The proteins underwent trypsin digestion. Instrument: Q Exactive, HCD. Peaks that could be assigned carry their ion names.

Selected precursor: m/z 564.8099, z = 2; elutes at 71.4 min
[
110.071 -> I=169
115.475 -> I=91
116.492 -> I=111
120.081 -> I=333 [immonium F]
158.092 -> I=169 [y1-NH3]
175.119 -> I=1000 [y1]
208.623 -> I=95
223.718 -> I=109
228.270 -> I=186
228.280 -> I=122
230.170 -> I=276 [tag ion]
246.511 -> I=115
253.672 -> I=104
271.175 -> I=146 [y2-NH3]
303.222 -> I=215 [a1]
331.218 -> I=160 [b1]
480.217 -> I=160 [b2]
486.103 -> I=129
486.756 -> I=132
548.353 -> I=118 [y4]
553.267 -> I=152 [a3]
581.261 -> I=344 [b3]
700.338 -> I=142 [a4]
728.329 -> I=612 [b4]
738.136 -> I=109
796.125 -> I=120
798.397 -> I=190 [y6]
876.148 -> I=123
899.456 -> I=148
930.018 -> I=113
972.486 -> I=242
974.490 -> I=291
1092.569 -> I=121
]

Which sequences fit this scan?
(+229.16)-TC(+45.99)TFILR (good, 90%)

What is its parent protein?
T-complex protein 1 subunit eta (CCT7, G1U9T1), residues 369 to 375 (not unique: other genes encoding it, 1).

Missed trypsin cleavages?
Missed cleavages: none.

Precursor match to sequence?
Error +1.6 ppm vs. calculated m/z 564.8090.

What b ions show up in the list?
b1, b2, b3 and b4.